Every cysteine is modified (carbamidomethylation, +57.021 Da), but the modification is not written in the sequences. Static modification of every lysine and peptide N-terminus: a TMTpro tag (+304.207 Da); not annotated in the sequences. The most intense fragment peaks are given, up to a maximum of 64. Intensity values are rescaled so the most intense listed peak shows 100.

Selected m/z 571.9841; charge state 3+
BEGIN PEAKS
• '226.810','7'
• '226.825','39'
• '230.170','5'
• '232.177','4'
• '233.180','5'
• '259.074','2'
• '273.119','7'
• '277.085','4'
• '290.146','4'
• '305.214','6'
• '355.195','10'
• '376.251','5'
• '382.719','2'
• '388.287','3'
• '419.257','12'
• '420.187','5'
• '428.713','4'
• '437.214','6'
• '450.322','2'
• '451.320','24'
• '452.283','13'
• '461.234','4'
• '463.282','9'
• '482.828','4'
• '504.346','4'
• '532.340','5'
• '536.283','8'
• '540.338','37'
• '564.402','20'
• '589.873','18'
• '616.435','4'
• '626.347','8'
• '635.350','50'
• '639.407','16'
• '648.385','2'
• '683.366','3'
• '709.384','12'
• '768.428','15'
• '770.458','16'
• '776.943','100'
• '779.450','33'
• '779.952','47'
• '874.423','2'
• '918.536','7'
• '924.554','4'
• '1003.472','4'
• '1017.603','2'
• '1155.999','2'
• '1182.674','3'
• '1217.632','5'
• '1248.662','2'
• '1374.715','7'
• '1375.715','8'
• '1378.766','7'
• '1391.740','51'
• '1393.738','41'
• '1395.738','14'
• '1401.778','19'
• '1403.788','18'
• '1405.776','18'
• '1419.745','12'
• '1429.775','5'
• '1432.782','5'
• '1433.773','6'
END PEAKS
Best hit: ASYTM[Oxidation]EFLK
P(correct): 0.90
Mods: oxidation on M5 | Precursor mass error: +0.0 ppm | Bonds covered: 7 of 8 | Precursor neutral mass: 1712.930 Da
Ion assignments:
m/z 305.21: cleaved tag
m/z 376.25: b1
m/z 451.32: y1
m/z 463.28: b2
m/z 564.40: y2
m/z 626.35: b3
m/z 709.38: b4-H2O
m/z 874.42: b5
m/z 1003.47: b6

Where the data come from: For digestion, trypsin was used. Measured on Orbitrap Fusion Lumos.